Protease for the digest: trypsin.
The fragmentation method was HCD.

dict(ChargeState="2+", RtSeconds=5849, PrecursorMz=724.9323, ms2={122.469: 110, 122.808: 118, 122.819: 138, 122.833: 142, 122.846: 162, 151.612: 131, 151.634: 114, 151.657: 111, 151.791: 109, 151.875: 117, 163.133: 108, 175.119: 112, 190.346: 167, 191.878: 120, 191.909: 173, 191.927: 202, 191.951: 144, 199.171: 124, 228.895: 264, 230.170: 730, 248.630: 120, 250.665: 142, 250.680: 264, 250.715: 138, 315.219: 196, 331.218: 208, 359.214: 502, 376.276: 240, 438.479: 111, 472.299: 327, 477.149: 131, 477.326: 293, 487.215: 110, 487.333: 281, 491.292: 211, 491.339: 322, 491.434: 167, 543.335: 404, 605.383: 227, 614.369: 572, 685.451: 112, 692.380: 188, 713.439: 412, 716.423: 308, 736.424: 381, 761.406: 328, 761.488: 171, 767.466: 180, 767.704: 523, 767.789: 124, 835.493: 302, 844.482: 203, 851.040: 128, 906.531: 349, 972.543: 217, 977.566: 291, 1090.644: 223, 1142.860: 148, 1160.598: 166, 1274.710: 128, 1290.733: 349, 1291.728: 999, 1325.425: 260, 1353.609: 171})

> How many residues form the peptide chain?
Its length is 9 residues.

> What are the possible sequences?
{"(+229.16)-ELAAVMQTK(+229.16)": "99%"}

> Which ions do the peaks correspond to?
cleaved tag: 230.170
a1: 331.218
b1: 359.214
y1: 376.276
b2: 472.299
y2: 477.326
b3: 543.335
y3: 605.383
b4: 614.369
a5: 685.451
b5: 713.439
precursor-NH3++: 716.423
y4: 736.424
y5: 835.493
b6: 844.482
y6: 906.531
b7: 972.543
y7: 977.566
y8: 1090.644

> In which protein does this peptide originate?
Dihydroorotate dehydrogenase (pyrD, A0A179Y316), residues 289 to 297.

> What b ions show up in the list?
b1, b2, b3, b4, b5, b6 and b7.

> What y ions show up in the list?
y1, y2, y3, y4, y5, y6, y7 and y8.

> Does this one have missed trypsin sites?
None present.